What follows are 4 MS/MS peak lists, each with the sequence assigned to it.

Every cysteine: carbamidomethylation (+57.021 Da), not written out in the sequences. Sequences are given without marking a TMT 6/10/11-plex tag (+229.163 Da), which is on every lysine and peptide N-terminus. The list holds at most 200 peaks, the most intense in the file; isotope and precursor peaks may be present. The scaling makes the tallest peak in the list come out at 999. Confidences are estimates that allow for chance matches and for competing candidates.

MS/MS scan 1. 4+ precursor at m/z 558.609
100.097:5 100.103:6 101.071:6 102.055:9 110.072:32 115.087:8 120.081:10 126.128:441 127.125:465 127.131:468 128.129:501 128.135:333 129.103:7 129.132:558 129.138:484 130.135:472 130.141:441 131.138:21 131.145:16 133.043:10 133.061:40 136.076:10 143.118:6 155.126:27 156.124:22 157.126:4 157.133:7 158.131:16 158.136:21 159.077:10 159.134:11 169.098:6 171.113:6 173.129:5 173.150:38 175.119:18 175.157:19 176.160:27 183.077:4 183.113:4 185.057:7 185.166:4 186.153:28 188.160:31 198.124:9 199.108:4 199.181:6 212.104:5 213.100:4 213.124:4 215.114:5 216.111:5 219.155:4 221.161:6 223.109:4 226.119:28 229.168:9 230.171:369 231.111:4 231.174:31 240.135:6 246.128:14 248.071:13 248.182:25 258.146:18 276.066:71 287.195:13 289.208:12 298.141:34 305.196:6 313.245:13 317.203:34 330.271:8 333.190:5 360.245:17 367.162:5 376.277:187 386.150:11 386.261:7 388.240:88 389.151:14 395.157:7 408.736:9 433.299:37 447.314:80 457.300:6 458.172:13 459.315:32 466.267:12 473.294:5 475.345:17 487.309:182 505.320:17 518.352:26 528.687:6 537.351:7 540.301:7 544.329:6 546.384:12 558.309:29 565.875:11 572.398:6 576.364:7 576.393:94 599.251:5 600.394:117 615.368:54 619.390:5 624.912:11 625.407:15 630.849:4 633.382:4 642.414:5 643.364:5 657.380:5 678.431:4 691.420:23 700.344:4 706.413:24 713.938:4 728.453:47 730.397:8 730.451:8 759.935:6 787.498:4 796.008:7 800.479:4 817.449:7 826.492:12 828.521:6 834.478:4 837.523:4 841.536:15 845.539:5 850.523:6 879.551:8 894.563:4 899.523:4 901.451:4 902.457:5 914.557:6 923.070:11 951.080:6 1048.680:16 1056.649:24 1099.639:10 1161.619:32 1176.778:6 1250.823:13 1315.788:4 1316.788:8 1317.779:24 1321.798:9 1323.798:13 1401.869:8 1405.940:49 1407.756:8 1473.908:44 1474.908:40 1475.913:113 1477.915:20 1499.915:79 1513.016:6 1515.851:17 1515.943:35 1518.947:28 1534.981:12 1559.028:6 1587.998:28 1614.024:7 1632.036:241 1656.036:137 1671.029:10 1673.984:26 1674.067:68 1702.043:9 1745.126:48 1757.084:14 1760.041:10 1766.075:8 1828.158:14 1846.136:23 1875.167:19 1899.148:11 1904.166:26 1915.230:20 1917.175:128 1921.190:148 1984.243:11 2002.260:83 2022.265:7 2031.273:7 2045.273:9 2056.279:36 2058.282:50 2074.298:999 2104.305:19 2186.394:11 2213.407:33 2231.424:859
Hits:
1. SAVIPEKKDTVK	0.99
Organism: Homo sapiens
Marked peaks:
| m/z | ion |
|---|---|
| 102.055 | imm E |
| 126.128 | tag reporter |
| 127.125 | tag reporter |
| 127.131 | tag reporter |
| 128.129 | tag reporter |
| 128.135 | tag reporter |
| 129.132 | tag reporter |
| 129.138 | tag reporter |
| 130.135 | tag reporter |
| 130.141 | tag reporter |
| 131.138 | tag reporter |
| 131.145 | tag reporter |
| 230.171 | whole tag |
| 231.174 | whole tag isotope |
| 289.208 | a1 |
| 317.203 | b1 |
| 360.245 | a2 |
| 376.277 | y1 |
| 388.240 | b2 |
| 459.315 | a3 |
| 475.345 | y2 |
| 487.309 | b3 |
| 572.398 | a4 |
| 576.393 | y3 |
| 600.394 | b4 |
| 619.390 | b11+++ |
| 691.420 | y4 |
| 826.492 | b6 |
| 828.521 | b9++ |
| 1048.680 | y5 |
| 1056.649 | internal-PEKKD |
| 1405.940 | y6 |
| 1534.981 | y7 |
| 1614.024 | y8-H2O |
| 1632.036 | y8 |
| 1656.036 | b9 |
| 1745.126 | y9 |
| 1757.084 | b10 |
| 1915.230 | y11 |
| 2231.424 | p |

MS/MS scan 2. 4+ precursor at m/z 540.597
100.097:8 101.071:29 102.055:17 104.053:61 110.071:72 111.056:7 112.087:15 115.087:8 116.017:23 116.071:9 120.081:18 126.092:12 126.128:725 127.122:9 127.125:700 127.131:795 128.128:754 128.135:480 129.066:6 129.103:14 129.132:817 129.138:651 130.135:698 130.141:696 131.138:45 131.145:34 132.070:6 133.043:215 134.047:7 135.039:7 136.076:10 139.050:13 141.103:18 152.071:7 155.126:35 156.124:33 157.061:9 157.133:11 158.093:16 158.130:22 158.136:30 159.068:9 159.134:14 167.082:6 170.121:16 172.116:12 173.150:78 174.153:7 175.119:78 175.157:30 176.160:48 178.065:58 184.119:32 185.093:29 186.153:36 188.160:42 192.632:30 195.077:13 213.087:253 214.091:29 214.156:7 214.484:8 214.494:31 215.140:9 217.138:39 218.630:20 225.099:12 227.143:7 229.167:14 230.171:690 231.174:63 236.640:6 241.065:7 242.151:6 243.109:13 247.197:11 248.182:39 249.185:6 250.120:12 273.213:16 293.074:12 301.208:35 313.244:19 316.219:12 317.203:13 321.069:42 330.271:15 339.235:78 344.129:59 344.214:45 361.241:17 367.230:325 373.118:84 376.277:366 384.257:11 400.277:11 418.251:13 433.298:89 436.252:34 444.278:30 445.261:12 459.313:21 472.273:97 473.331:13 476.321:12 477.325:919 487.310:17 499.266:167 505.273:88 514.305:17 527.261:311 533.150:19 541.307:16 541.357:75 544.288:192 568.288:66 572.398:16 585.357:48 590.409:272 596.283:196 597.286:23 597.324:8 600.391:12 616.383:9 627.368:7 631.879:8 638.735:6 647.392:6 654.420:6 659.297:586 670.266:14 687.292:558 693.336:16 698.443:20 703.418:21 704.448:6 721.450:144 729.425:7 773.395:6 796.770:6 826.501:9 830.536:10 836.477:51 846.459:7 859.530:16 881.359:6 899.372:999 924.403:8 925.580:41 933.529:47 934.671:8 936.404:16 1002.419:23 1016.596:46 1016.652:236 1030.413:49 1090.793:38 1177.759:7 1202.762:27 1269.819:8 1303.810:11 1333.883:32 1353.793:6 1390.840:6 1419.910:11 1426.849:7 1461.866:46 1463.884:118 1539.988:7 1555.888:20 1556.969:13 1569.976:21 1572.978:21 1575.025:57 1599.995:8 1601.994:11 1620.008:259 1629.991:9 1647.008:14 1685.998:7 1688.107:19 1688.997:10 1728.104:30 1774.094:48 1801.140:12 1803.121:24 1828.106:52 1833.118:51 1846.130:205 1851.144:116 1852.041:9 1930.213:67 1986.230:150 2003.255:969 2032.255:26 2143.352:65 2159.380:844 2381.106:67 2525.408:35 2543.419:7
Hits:
1. NQILQNEKKK	0.90
Organism: Homo sapiens
Marked peaks:
| m/z | ion |
|---|---|
| 101.071 | imm Q |
| 102.055 | imm E |
| 126.128 | tag reporter |
| 127.122 | tag reporter |
| 127.125 | tag reporter |
| 127.131 | tag reporter |
| 128.128 | tag reporter |
| 128.135 | tag reporter |
| 129.132 | tag reporter |
| 129.138 | tag reporter |
| 130.135 | tag reporter |
| 130.141 | tag reporter |
| 131.138 | tag reporter |
| 131.145 | tag reporter |
| 230.171 | whole tag |
| 231.174 | whole tag isotope |
| 316.219 | a1 |
| 344.214 | b1 |
| 376.277 | y1 |
| 444.278 | a2 |
| 472.273 | b2 |
| 585.357 | b3 |
| 698.443 | b4 |
| 826.501 | b5 |
| 1090.793 | y3 |
| 1333.883 | y5 |
| 1426.849 | b8 |
| 1575.025 | y7 |
| 1688.107 | y8 |
| 2159.380 | p |

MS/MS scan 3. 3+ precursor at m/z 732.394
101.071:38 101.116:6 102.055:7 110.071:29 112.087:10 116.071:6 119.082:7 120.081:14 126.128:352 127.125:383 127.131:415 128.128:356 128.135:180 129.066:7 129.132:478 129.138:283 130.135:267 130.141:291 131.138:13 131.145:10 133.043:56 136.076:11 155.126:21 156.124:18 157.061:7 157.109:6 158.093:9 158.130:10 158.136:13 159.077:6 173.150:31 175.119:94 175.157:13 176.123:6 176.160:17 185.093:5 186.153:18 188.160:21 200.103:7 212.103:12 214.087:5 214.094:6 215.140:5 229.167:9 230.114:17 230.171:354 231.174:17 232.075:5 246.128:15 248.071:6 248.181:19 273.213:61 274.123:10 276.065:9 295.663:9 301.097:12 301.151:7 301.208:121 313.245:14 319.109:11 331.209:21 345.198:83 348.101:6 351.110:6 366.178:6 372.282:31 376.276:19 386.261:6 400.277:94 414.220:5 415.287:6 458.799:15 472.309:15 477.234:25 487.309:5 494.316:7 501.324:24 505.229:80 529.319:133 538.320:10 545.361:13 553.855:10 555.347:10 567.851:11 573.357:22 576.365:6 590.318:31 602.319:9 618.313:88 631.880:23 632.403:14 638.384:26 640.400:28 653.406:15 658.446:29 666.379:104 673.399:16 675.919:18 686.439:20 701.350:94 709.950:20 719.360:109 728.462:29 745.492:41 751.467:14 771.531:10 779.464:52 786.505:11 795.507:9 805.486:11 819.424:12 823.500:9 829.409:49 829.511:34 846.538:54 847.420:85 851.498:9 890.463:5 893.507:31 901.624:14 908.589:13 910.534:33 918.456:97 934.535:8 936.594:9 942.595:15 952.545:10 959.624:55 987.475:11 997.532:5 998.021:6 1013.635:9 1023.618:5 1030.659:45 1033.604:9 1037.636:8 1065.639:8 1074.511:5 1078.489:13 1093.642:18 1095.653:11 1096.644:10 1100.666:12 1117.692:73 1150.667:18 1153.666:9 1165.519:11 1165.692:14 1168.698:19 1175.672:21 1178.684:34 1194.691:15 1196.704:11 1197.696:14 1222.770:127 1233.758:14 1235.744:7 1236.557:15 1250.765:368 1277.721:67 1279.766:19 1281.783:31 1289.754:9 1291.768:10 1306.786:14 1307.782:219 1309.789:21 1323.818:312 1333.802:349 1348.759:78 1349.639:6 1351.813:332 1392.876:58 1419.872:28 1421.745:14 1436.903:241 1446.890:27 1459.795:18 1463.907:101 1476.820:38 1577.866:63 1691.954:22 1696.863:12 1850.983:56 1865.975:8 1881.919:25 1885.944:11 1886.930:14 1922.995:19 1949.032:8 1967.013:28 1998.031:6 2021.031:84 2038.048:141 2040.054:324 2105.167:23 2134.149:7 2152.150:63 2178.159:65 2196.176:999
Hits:
1. DCLTQACSALTGKGVR	0.99
Organism: Homo sapiens
Marked peaks:
| m/z | ion |
|---|---|
| 101.071 | imm Q |
| 112.087 | imm R-NH3 |
| 126.128 | tag reporter |
| 127.125 | tag reporter |
| 127.131 | tag reporter |
| 128.128 | tag reporter |
| 128.135 | tag reporter |
| 129.132 | tag reporter |
| 129.138 | tag reporter |
| 130.135 | tag reporter |
| 130.141 | tag reporter |
| 131.138 | tag reporter |
| 131.145 | tag reporter |
| 133.043 | imm C(cam) |
| 157.109 | y1-H2O |
| 158.093 | y1-NH3 |
| 175.119 | y1 |
| 176.123 | y1 isotope |
| 230.171 | whole tag |
| 231.174 | whole tag isotope |
| 301.097 | internal-ACS-H2O |
| 301.151 | internal-TQA |
| 319.109 | internal-ACS |
| 331.209 | y3 |
| 345.198 | b1 |
| 472.309 | internal-GKG |
| 477.234 | a2 |
| 505.229 | b2 |
| 573.357 | internal-TGKG |
| 590.318 | a3 |
| 618.313 | b3 |
| 701.350 | b4-H2O |
| 719.360 | b4 |
| 728.462 | y5-NH3 |
| 745.492 | y5 |
| 819.424 | a5 |
| 829.409 | b5-H2O |
| 829.511 | y6-NH3 |
| 846.538 | y6 |
| 847.420 | b5 |
| 890.463 | a6 |
| 918.456 | b6 |
| 942.595 | y7-NH3 |
| 959.624 | y7 |
| 1013.635 | y8-NH3 |
| 1030.659 | y8 |
| 1078.489 | b7 |
| 1100.666 | y9-NH3 |
| 1117.692 | y9 |
| 1165.519 | b8 |
| 1236.557 | b9 |
| 1277.721 | y10 |
| 1348.759 | y11 |
| 1349.639 | b10 |
| 1459.795 | y12-NH3 |
| 1476.820 | y12 |
| 1577.866 | y13 |
| 1850.983 | y15 |

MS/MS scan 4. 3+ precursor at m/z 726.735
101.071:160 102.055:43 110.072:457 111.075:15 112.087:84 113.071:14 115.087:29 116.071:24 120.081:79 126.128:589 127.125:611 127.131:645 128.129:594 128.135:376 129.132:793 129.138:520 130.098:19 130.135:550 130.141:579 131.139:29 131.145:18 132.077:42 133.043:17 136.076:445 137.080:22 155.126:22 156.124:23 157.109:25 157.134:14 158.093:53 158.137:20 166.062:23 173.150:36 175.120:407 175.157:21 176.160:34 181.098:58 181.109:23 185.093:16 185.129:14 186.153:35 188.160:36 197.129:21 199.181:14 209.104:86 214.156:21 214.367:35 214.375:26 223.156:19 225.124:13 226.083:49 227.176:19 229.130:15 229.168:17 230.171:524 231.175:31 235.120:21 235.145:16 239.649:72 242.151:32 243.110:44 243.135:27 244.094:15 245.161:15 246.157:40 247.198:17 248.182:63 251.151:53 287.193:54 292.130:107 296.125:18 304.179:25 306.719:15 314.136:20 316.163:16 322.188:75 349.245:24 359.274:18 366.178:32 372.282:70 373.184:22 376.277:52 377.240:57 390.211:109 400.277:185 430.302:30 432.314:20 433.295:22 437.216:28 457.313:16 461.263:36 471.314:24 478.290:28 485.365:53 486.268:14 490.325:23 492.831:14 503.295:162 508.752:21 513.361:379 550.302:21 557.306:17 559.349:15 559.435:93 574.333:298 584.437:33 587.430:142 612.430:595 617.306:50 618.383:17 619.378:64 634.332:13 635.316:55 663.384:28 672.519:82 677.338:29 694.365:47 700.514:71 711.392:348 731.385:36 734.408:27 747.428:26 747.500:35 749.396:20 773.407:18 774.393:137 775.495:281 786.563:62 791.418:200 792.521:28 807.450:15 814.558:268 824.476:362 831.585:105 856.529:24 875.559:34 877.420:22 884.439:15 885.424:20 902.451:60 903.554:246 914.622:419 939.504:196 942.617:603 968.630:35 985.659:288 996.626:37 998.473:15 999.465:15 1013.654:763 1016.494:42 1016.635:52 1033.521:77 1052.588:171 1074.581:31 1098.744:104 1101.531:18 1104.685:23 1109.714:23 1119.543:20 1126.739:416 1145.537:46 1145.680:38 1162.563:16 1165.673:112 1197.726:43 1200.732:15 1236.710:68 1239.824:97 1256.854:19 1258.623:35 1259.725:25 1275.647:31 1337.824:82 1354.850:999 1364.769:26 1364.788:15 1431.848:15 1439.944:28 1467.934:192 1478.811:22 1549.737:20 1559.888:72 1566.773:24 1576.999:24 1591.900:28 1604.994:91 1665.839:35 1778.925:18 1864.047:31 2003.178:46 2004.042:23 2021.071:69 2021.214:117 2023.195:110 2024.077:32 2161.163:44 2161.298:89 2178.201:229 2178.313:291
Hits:
1. GLIVYQLENQPSEFRR	0.99
Organism: Homo sapiens
Marked peaks:
| m/z | ion |
|---|---|
| 101.071 | imm Q |
| 102.055 | imm E |
| 112.087 | imm R-NH3 |
| 120.081 | imm F |
| 126.128 | tag reporter |
| 127.125 | tag reporter |
| 127.131 | tag reporter |
| 128.129 | tag reporter |
| 128.135 | tag reporter |
| 129.132 | tag reporter |
| 129.138 | tag reporter |
| 130.135 | tag reporter |
| 130.141 | tag reporter |
| 131.139 | tag reporter |
| 131.145 | tag reporter |
| 136.076 | imm Y |
| 137.080 | imm Y isotope |
| 157.109 | y1-H2O |
| 158.093 | y1-NH3 |
| 175.120 | y1 |
| 230.171 | whole tag |
| 231.175 | whole tag isotope |
| 239.649 | y3++ |
| 287.193 | b1 |
| 296.125 | internal-PSE-H2O |
| 314.136 | internal-PSE |
| 372.282 | a2 |
| 400.277 | b2 |
| 461.263 | y3-NH3 |
| 478.290 | y3 |
| 485.365 | a3 |
| 508.752 | y8-NH3++ |
| 513.361 | b3 |
| 584.437 | a4 |
| 612.430 | b4 |
| 617.306 | internal-PSEFR |
| 677.338 | y5-NH3 |
| 694.365 | y5 |
| 747.500 | a5 |
| 773.407 | y6-H2O |
| 774.393 | y6-NH3 |
| 775.495 | b5 |
| 791.418 | y6 |
| 875.559 | a6 |
| 902.451 | y7-NH3 |
| 903.554 | b6 |
| 1016.494 | y8-NH3 |
| 1016.635 | b7 |
| 1033.521 | y8 |
| 1145.537 | y9-NH3 |
| 1145.680 | b8 |
| 1162.563 | y9 |
| 1258.623 | y10-NH3 |
| 1259.725 | b9 |
| 1275.647 | y10 |
| 1549.737 | y12-NH3 |
| 1566.773 | y12 |
| 1665.839 | y13 |
| 1778.925 | y14 |
| 2178.201 | p |

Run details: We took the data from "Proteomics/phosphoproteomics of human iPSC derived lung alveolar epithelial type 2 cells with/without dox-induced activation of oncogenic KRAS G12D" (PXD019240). Species of origin: Homo sapiens. Digestion enzyme: trypsin. The data come from Q Exactive HF-X. The peak lists were processed by MaxQuant, which moves fragments of known charge to their 1+ m/z.